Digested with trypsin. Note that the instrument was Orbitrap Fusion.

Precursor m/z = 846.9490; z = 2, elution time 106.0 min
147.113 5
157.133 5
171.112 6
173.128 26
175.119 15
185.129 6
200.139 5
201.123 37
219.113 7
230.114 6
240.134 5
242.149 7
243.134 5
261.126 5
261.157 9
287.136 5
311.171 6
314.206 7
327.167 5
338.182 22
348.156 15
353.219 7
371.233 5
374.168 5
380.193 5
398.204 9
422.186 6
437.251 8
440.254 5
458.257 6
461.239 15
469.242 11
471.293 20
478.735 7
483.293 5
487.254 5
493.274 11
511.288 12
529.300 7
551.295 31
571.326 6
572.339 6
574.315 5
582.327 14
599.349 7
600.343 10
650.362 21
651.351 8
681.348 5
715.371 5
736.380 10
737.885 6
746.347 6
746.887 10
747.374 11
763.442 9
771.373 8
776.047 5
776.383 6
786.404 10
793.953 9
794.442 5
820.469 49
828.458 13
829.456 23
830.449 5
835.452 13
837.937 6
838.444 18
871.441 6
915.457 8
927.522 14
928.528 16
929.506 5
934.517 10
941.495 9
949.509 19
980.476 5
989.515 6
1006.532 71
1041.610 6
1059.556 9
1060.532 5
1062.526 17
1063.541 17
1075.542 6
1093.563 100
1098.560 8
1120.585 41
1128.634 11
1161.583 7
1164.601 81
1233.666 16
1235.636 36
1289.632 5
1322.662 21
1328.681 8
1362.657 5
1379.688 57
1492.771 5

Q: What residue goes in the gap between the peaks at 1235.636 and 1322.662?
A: Gap 87.026: serine (S), residue mass 87.032.

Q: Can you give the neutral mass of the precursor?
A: 1691.883 Da, calculated as (m/z − 1.00728) × 2.

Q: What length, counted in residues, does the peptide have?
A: It has 17 residues.

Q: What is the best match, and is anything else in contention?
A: SLIGSAASGEGLVNVYR
Posterior probability: 99%

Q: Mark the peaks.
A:
175.119: y1 +R
338.182: y2 +Y
437.251: y3 +V
551.295: y4 +N
650.362: y5 +V
763.442: y6 +L
820.469: y7 +G
949.509: y8 +E
1006.532: y9 +G
1093.563: y10 +S
1164.601: y11 +A
1235.636: y12 +A
1322.662: y13 +S
1379.688: y14 +G
1492.771: y15 +I
746.887: y15 2+
201.123: b2 +SL
314.206: b3 +I
371.233: b4 +G
458.257: b5 +S
529.300: b6 +A
600.343: b7 +A
989.515: y9-NH3
1075.542: y10-H2O
1362.657: y14-NH3
681.348: y14-H2O 2+
737.885: y15-H2O 2+
353.219: b4-H2O
440.254: b5-H2O
511.288: b6-H2O
582.327: b7-H2O
173.128: a2
572.339: a7
837.937: precursor-H2O 2+
838.444: precursor-NH3 2+
171.112: internal IG
230.114: internal SAA
287.136: internal GSAA

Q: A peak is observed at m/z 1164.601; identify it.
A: m/z 1164.601 is y11: the last 11 residues (ASGEGLVNVYR), charge 1+.

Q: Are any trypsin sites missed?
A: Missed sites: 0.